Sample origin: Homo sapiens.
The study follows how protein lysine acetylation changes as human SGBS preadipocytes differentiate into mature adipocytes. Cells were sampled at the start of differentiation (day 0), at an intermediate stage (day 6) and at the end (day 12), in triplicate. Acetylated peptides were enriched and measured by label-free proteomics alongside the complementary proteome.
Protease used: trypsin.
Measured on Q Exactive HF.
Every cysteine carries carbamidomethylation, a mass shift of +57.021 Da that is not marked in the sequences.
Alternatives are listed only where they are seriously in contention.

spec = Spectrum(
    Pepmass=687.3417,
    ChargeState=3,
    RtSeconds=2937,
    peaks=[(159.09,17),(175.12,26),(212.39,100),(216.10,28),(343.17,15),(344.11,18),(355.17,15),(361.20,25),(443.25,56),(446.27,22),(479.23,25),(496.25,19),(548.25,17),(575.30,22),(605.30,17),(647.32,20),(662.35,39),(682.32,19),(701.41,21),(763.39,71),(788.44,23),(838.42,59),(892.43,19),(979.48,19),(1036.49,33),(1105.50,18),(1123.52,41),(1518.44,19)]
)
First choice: THTGVWVGVSGSETSEALSR, probability 99%
Chemical formula: C87H138N26O32
Theoretical neutral mass: 2058.9970 Da
Explained intensity: 49%
Organism: Homo sapiens
Neutral mass: 2059.003 Da
Stretches of unproven order: T1-V5, V7-G8, S15-E16, A17-S19
Fragment matches:
  763.39 y7
  838.42 b8
  1123.52 y11
  662.35 y6
  1036.49 y10
  175.12 y1
  446.27 y4
  682.32 b6
  979.48 y9
  496.25 b5
  892.43 y8
  1105.50 y11-H2O
  159.09 imm. W